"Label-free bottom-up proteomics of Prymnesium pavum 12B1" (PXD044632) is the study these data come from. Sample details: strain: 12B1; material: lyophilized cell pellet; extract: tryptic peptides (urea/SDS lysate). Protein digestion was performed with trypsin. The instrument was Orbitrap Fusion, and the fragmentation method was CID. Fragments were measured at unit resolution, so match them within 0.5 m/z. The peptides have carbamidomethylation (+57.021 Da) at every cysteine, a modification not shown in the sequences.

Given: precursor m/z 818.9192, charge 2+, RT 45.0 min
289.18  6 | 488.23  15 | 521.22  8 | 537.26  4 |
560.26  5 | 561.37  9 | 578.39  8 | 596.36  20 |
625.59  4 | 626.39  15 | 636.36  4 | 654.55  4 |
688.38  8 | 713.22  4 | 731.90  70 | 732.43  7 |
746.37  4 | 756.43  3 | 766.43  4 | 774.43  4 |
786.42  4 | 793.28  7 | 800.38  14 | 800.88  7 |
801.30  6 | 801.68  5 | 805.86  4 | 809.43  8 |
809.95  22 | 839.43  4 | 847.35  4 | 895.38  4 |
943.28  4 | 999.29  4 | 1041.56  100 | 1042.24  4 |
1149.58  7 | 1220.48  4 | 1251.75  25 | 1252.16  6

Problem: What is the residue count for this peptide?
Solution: The peptide has 15 residues.

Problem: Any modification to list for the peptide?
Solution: None to report.

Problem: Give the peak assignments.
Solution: 289.18: y2 +NR | 488.23: y4 +AQ | 688.38: y6 +TV | 1041.56: y9 +PQQ | 521.22: y9(2+) | 1251.75: y11 +PL | 626.39: y11(2+) | 731.90: y13(2+) +PN | 596.36: b6 | 1149.58: b11 | 766.43: y14-H2O(2+) | 578.39: b6-H2O | 809.95: prec-H2O(2+)

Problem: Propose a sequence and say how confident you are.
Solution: SSPNPLPQQTVAQNR (secure, 99%)